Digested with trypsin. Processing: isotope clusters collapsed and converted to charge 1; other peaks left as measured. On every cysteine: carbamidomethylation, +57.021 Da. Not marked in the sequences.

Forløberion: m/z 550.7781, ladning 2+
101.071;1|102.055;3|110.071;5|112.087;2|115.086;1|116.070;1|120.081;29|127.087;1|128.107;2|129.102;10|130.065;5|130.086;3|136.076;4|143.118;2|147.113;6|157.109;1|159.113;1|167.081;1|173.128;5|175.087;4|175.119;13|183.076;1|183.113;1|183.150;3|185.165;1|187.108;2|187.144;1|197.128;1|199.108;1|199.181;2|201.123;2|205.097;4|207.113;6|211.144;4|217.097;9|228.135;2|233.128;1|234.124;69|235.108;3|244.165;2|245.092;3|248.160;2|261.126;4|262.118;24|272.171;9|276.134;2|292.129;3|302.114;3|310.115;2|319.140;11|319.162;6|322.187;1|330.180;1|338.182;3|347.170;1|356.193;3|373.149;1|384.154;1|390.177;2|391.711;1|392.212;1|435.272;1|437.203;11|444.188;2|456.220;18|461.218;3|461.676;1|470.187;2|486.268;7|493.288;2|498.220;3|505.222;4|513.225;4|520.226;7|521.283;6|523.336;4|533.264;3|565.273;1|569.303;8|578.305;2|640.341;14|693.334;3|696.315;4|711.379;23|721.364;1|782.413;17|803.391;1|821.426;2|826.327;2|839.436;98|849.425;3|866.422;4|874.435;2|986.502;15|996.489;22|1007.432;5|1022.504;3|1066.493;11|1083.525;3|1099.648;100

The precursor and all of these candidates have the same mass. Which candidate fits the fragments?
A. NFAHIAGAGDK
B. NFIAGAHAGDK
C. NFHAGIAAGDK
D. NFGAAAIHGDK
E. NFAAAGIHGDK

Option D, NFGAAAIHGDK. Matched fragment ions of the b and y series: 5 for A, 5 for B, 5 for C, 15 for D and 7 for E.

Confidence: 0.99
Interpreted peaks: 110.071 (H immonium), 120.081 (F immonium), 129.102 (y1-H2O), 130.086 (y1-NH3), 147.113 (y1), 205.097 (int FG), 234.124 (a2), 245.092 (b2-NH3), 262.118 (b2), 276.134 (int FGA), 302.114 (b3-NH3), 310.115 (int HGD), 319.140 (b3), 319.162 (y3), 322.187 (int AIH), 347.170 (int FGAA), 356.193 (y7(2+)), 373.149 (b4-NH3), 390.177 (b4), 391.711 (y8(2+)), 444.188 (b5-NH3), 456.220 (y4), 461.218 (b5), 569.303 (y5), 640.341 (y6), 711.379 (y7), 782.413 (y8), 821.426 (y9-H2O), 839.436 (y9), 986.502 (y10)